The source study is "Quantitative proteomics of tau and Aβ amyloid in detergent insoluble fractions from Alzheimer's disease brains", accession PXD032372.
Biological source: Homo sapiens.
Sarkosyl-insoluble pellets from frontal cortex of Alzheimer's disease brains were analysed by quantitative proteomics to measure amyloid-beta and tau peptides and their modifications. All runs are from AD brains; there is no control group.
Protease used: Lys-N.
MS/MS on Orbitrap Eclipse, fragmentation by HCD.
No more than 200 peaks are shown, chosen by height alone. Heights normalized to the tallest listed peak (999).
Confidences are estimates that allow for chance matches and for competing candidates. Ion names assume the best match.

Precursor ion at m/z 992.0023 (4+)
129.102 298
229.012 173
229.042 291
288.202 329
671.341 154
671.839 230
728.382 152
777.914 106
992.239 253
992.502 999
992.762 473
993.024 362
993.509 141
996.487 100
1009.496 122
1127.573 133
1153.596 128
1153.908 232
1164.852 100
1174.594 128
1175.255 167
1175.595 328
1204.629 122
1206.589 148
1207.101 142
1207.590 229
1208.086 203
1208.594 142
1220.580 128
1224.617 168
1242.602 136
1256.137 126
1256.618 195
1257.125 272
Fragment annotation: 288.202 is y2, 671.341 is b12^2, 671.839 is b12^2 M+1, 1127.573 is y20^2, 1174.594 is y32^3, 1204.629 is b11, 1206.589 is y22^2, 1207.101 is y22^2 M+1, 1256.137 is y23^2
Candidate: KLTTPTYGDLNHLVSATM(+15.99)SGVTTC(+57.02)LRFPGQLN(+0.98)ADLR (speculative); or KLTTPTYGDLN(+0.98)HLVSATM(+15.99)SGVTTC(+57.02)LRFPGQLNADLR (speculative); or KLTTPTYGDLNHLVSATM(+15.99)SGVTTC(+57.02)LRFPGQ(+0.98)LNADLR (speculative)
These differ only in where the modification sits.
Precursor neutral mass: 3963.980 Da